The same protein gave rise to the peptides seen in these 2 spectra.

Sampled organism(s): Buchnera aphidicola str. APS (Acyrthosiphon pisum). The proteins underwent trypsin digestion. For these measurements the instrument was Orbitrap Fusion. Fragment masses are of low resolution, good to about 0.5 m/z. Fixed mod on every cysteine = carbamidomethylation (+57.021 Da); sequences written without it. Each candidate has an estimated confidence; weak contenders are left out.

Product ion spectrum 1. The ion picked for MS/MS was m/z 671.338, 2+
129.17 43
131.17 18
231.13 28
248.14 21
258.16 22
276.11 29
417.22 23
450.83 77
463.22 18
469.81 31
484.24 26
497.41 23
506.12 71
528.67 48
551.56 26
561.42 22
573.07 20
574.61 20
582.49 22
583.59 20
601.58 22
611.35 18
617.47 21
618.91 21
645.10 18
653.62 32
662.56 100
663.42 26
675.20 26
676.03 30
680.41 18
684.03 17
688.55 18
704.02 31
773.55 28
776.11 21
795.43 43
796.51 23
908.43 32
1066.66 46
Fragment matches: 551.56 (y4); 680.41 (y5); 795.43 (y6); 908.43 (y7); 1066.66 (y9); 129.17 (y1-H2O); 417.22 (b4-NH3); 773.55 (b7-H2O); 248.14 (a2); 258.16 (b2-H2O or y2-H2O); 276.11 (b2 or y2); 662.56 (parent-H2O²⁺); 796.51 (y6 13C)
Plausible peptides:
1) QFGTIDEFKEK | 99%

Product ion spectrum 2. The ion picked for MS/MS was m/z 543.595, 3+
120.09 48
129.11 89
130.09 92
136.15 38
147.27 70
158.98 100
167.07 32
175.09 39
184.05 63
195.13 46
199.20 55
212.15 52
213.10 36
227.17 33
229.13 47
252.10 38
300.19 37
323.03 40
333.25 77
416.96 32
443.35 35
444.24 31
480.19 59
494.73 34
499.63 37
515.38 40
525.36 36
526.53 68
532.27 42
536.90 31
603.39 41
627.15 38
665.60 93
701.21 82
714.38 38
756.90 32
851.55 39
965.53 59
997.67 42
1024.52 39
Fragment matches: 147.27 (y1); 333.25 (y2); 480.19 (y3); 714.38 (y5); 851.55 (y6); 965.53 (y7); 665.60 (y11²⁺); 701.21 (y12²⁺); 229.13 (b2); 300.19 (b3); 129.11 (y1-H2O); 120.09 (immonium F)
Plausible peptides:
1) NNAGGHINHSFFWK | 99%

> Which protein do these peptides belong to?
Superoxide dismutase [Mn] (sodA, P57286).

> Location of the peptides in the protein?
NNAGGHINHSFFWK (73-86), QFGTIDEFKEK (105-115).

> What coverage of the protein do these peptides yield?
They cover 25 of 203 residues (12%).